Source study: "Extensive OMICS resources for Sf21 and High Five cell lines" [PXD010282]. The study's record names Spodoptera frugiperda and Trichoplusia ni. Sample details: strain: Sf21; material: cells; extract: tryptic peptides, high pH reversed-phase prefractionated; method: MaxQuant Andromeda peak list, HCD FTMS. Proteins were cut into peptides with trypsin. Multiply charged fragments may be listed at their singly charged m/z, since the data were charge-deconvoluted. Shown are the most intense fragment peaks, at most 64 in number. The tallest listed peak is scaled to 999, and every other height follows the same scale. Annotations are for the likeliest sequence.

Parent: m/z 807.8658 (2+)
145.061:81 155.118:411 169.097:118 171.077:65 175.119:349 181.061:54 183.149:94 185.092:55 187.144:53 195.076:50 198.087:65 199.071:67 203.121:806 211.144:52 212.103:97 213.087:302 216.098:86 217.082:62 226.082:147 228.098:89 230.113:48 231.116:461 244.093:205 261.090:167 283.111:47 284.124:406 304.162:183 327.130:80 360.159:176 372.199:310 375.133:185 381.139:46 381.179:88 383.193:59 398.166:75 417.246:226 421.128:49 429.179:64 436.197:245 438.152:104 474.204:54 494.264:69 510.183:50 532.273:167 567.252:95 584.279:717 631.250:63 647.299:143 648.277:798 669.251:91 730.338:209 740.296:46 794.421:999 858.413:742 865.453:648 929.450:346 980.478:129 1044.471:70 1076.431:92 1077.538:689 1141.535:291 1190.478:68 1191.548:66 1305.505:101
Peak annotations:
175.12 y1 +R
436.20 y3 +NM[+15.9949]
648.28 y5 +PD
858.41 y7 +PI
929.45 y8 +A
1044.47 y9 +D
1141.54 y10 +P
231.12 b2 +VM
360.16 b3 +E
474.20 b4 +N
372.20 y3-CH4SO
584.28 y5-CH4SO
631.25 y5-NH3
794.42 y7-CH4SO
865.45 y8-CH4SO
980.48 y9-CH4SO
1077.54 y10-CH4SO
669.25 b6-NH3
740.30 b7-NH3
203.12 a2
284.12 internal-PDA
327.13 internal-NPD
375.13 internal-MEN
381.18 internal-PDAP
398.17 internal-NPDA
494.26 internal-PDAPI
Sequence: VMENPDAPIPDNM[+15.9949]R
Match confidence: near certain
Mass error: -0.5 ppm
Matched intensity: 68%
Bond coverage: 9 of 13